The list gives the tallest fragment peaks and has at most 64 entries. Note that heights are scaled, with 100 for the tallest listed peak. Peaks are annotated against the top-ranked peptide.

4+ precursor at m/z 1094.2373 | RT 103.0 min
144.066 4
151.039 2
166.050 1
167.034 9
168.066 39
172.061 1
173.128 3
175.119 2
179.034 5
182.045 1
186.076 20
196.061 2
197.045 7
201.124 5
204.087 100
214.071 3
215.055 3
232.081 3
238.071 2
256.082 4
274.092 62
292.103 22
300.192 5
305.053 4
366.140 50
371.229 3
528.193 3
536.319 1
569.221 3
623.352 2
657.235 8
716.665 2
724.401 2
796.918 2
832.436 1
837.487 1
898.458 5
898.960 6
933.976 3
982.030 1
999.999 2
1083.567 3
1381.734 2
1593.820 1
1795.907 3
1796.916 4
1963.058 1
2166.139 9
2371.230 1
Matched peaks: 175.12 -> y1 | 536.32 -> y4 | 623.35 -> y5 | 724.40 -> y6 | 837.49 -> y7 | 796.92 -> y15(2+) | 832.44 -> y16(2+) | 201.12 -> b2 | 300.19 -> b3 | 371.23 -> b4 | 173.13 -> a2 | 144.07 -> HexNAc fragment oxonium | 168.07 -> HexNAc-2H2O oxonium | 186.08 -> HexNAc-H2O oxonium | 204.09 -> HexNAc oxonium | 274.09 -> NeuAc-H2O oxonium | 292.10 -> NeuAc oxonium | 366.14 -> HexHexNAc oxonium | 528.19 -> Hex2HexNAc oxonium | 657.24 -> HexHexNAcNeuAc oxonium | 982.03 -> Y0(2+) | 1083.57 -> Y1(2+) | 1963.06 -> Y0 | 2166.14 -> Y1
Top hit: TVVAPSTEGGLNLTSTFLR with an N-glycan of about 2409 Da, composition not settled, taking the precursor as the M+2 isotope peak (confidence 0.90)

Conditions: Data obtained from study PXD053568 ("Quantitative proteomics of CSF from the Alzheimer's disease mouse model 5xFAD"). Sample organism: Mus musculus. Proteins were digested with trypsin. For these measurements the instrument was Q Exactive HF and fragmentation was done by HCD.